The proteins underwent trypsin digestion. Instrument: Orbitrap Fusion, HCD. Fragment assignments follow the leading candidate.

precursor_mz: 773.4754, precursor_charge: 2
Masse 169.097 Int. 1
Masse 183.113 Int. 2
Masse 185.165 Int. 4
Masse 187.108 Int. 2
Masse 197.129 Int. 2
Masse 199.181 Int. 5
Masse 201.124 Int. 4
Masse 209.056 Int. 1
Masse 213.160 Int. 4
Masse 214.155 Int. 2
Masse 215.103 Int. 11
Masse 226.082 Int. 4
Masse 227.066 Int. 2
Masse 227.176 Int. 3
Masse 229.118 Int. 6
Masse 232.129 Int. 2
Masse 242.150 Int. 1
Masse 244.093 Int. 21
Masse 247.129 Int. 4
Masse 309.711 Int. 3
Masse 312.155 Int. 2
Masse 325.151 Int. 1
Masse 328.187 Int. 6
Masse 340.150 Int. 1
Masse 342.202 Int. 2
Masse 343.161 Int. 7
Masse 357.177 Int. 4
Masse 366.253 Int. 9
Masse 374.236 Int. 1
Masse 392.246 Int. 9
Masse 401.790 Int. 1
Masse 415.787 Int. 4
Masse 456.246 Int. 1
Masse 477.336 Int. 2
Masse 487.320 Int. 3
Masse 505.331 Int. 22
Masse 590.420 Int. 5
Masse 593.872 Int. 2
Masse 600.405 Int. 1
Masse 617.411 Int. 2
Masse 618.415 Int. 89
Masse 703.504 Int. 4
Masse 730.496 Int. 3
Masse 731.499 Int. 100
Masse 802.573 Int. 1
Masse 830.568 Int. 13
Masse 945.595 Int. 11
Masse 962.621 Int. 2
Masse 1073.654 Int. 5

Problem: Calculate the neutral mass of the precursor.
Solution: 1544.936 Da = 2 × (m/z − 1.00728).

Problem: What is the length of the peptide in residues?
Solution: Number of residues: 11.

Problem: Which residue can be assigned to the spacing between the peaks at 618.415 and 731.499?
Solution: Difference 113.084, in line with leucine or isoleucine (L/I) (residue mass 113.084).

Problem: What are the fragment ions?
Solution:
* 247.129 = y2
* 392.246 = b1
* 505.331 = b2
* 618.415 = b3
* 731.499 = b4
* 830.568 = b5
* 945.595 = b6
* 1073.654 = b7
* 229.118 = y2-H2O
* 342.202 = y3-H2O
* 487.320 = b2-H2O
* 600.405 = b3-H2O
* 477.336 = a2
* 590.420 = a3
* 703.504 = a4
* 802.573 = a5
* 185.165 = int(LV-CO)
* 187.108 = int(VD-CO)
* 199.181 = int(LL-CO)
* 213.160 = int(LV)
* 214.155 = int(QL-CO)
* 215.103 = int(VD)
* 227.176 = int(LL)
* 242.150 = int(QL)
* 244.093 = int(DQ)
* 328.187 = int(LVD)
* 343.161 = int(VDQ)
* 357.177 = int(DQL)
* 456.246 = int(LVDQ)

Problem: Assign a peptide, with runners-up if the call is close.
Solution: [TMTpro]-SLLLVDQLIDL - confident